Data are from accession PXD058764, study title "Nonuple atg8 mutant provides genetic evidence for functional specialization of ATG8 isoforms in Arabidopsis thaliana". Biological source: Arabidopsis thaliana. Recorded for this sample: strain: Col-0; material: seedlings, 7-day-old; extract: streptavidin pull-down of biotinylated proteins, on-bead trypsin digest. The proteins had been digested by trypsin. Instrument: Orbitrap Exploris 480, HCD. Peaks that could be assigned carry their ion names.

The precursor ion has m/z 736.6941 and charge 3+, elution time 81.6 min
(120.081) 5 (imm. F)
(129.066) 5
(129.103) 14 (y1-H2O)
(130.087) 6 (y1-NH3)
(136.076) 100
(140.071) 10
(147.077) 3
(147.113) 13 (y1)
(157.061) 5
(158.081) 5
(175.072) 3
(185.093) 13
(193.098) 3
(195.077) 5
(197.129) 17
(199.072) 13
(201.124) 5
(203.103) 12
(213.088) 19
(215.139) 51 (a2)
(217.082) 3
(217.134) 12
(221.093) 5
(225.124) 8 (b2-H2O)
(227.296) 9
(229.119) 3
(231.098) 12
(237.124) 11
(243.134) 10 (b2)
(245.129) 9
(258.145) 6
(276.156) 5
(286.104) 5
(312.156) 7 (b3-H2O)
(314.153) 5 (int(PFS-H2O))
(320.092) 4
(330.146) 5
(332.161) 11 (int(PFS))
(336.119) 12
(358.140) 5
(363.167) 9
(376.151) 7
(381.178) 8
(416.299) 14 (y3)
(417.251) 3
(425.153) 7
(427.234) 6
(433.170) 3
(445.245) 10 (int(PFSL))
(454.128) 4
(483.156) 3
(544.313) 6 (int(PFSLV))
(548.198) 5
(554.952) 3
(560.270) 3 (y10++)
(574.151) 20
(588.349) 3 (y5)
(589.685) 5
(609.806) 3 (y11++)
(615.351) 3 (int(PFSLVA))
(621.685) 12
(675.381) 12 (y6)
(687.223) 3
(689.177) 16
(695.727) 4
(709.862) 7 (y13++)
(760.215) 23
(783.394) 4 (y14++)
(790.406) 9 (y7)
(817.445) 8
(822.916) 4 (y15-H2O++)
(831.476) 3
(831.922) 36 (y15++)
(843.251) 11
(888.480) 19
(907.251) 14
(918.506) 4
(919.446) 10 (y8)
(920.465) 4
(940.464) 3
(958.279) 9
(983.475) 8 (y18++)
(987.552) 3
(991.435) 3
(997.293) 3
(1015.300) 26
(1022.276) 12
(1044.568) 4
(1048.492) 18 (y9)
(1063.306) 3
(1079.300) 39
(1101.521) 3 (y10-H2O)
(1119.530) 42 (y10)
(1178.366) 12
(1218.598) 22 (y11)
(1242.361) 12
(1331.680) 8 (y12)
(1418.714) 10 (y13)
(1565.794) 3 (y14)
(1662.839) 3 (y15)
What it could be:
1) ELSSEPFSLVAEEDSGDLRK (confidence 99%)
Theoretical neutral mass: 2207.0594 Da; Precursor mass error: +0.5 ppm; Explained intensity: 36%; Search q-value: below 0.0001; Neutral mass: 2207.060 Da; Order not fixed by the main ion series: E1-L2, S3-E5, G16-D17, L18-R19